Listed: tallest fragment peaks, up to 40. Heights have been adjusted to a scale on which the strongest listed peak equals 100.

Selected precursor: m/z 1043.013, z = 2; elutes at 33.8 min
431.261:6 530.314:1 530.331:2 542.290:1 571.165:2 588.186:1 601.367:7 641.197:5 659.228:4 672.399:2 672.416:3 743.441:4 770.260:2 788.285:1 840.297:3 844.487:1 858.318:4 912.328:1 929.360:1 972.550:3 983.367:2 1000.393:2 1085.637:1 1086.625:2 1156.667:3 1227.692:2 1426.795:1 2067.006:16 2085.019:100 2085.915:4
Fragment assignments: 2085.019 precursor, 601.367 y6, 431.261 y4, 743.441 y8, 858.318 b8, 659.228 b6, 840.297 b8-H2O, 972.550 y10, 1156.667 y12, 983.367 b10-NH3, 770.260 b7-NH3, 1227.692 y13, 1000.393 b10, 672.399 y7, 571.165 b5-NH3, 530.331 y5, 929.360 b9, 1085.637 y11, 912.328 b9-NH3, 844.487 y9, 588.186 b5, 1426.795 y15
Peptide: QDNDDAQAAALQTAAAVGVQK
Certainty: high
Could also be: -
Elemental formula: C85H141N27O34 | Monoisotopic mass: 2084.0134 Da | Share of listed intensity explained: 83% | Bonds covered: 12 of 20 | From protein: Periplasmic multidrug efflux lipoprotein (CCNA_00851, A0A0H3C5Q7) | Species: Caulobacter vibrioides | Neutral mass: 2084.011 Da

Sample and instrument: The biological source of the sample is Caulobacter vibrioides NA1000. Sample conditions: strain: NA1000; medium: PYE. The digestion used trypsin. The mass spectrometer was timsTOF Pro.